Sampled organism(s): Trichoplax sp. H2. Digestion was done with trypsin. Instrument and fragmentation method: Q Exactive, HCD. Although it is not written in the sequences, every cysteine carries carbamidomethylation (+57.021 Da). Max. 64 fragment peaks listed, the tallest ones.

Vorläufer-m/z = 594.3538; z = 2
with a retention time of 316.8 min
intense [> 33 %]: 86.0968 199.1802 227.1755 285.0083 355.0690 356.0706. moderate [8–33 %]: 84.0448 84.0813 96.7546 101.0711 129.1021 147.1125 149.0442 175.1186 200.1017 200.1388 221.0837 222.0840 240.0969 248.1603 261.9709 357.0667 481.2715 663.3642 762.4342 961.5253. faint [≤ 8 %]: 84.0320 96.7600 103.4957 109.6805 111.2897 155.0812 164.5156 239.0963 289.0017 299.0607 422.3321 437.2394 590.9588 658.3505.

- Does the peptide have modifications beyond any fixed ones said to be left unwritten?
  Modifications to report: none.

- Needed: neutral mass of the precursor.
  It is 1186.693 Da, since (m/z − 1.00728) × 2 gives that value.

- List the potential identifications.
  ILAQVGTKETK
Posterior probability: 99%
Could also be: none found

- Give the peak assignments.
  - imm(E-H2O), 84.04
- imm(K-NH3), 84.08
- imm(L/I), 86.10
- imm(Q), 101.07
- y1-H2O, 129.10
- y1, 147.11
- a2, 199.18
- b2, 227.18
- y2, 248.16
- y8-NH3++, 437.24
- y9++, 481.27
- y6, 663.36
- y7, 762.43
- y9, 961.53

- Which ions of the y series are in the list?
  y1, y2, y6, y7 and y9.

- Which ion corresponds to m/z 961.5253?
  m/z 961.5253 is identified as y9, representing the last 9 residues (AQVGTKETK), charge 1+.